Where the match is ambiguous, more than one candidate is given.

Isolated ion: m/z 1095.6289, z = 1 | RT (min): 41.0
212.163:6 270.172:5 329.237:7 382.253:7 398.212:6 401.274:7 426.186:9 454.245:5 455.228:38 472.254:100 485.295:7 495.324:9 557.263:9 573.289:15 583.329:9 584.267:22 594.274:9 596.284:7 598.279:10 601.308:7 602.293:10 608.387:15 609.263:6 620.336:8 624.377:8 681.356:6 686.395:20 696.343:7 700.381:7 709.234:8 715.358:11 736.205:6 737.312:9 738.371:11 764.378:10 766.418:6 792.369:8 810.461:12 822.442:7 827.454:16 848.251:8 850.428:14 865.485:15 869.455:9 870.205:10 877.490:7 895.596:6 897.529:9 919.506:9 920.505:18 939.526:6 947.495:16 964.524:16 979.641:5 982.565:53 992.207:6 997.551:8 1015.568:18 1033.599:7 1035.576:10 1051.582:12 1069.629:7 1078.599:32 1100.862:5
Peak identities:
  329.237 a3
  382.253 y3
  454.245 b4-H2O
  455.228 b4-NH3
  472.254 b4
  495.324 y4
  584.267 b5-NH3
  601.308 b5
  624.377 y5
  696.343 b6-H2O
  810.461 b7-NH3
  822.442 y7-H2O
  827.454 b7
  939.526 y8
  947.495 b8-NH3
  964.524 b8
  1078.599 precursor-NH3
Peptide call: RVTDEILHL
Certainty: 99%
Chemical formula: C48H82N14O15
Calculated mass: 1094.6084 Da
Error: +12.1 ppm
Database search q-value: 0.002

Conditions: In terms of species, the sample is from Homo sapiens. Sample details: material: pancreatic islets; clinical group: non-diabetic donor; treatment: none (untreated); extract: HLA class I-bound peptides (W6/32 immunoprecipitation). The peptides went into the measurement without being digested by a protease. MS used: timsTOF SCP.